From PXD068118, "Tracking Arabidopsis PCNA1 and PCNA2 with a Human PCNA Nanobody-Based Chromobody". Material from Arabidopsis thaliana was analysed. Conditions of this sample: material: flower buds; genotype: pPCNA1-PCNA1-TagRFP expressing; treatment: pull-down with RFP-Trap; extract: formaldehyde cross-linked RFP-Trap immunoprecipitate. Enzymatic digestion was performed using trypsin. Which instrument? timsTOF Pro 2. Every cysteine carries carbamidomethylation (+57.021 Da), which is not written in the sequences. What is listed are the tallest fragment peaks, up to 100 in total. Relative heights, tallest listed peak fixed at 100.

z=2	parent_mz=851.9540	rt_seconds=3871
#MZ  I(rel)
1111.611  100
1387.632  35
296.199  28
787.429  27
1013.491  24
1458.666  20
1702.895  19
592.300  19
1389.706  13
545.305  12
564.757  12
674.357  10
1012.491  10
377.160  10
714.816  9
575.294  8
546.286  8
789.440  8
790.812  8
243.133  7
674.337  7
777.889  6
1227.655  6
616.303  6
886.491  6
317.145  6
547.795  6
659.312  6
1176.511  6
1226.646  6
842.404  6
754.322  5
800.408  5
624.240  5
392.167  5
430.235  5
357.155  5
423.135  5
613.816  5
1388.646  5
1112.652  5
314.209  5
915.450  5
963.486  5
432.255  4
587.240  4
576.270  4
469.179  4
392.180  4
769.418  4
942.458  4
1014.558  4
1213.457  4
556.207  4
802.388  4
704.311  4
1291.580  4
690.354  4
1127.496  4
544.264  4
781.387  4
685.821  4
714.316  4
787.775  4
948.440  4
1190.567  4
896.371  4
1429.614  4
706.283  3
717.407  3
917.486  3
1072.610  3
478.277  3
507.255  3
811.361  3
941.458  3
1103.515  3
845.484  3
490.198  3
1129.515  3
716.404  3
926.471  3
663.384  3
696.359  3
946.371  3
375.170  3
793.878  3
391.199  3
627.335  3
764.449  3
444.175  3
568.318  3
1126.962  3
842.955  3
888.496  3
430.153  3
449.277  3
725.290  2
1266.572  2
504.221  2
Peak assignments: 545.305 (y4) | 674.337 (y5) | 787.429 (y6) | 886.491 (y7) | 1014.558 (y8) | 1111.611 (y9) | 1226.646 (y10) | 613.816 (y10²⁺) | 1389.706 (y11) | 314.209 (b3) | 592.300 (b5) | 769.418 (y6-H2O) | 547.795 (y9-NH3²⁺) | 296.199 (b3-H2O) | 842.955 (precursor-H2O²⁺) | 1702.895 (precursor) | 392.180 (int IYD) | 696.359 (int PQVLEE) | 1227.655 (y10 13C)
What it could be:
* LSIYDPQVLEEQIR | 0.99
PTMs: none
Precursor mass error: -0.2 ppm
Intensity explained: 39%
Bond coverage: 8 of 13
Observed mass: 1701.893 Da
Residues the ladder does not order: L1-I3, E11-R14
Apparently also in the isolation window: ELAPYDPDWYYIR (2+, m/z 850.90): 243.133 (b2) | 800.408 (y5) | 1012.491 (y7) | 1387.632 (y10) | 1458.666 (y11)